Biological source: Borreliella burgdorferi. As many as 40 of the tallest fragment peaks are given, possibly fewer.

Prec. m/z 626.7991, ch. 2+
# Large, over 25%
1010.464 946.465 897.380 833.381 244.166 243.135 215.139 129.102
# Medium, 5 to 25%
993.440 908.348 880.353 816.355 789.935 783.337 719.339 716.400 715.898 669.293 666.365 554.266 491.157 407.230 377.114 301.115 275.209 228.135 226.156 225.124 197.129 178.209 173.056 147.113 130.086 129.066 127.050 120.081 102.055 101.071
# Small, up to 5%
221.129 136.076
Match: EIINNDM(+15.99)YPK
Certainty: 99%
Close rivals: n/a
Theoretical neutral mass: 1251.5805 Da; Error: +2.5 ppm; Matched intensity: 81%; Neutral mass: 1251.584 Da
Annotation: a1 at 102.055 | y1-18 at 129.102 | y1-17 at 130.086 | imm Y at 136.076 | y1 at 147.113 | a2 at 215.139 | b2-18 at 225.124 | y2-18 at 226.156 | internal IN at 228.135 | b2 at 243.135 | y2 at 244.166 | internal NDM(+15.99) at 377.114 | y3 at 407.230 | internal NNDM(+15.99) at 491.157 | y4 at 554.266 | y5 at 669.293 | y6-64 at 719.339 | y6 at 783.337 | y7-64 at 833.381 | y7-17 at 880.353 | y7 at 897.380 | y8-64 at 946.465 | y8-17 at 993.440 | y8 at 1010.464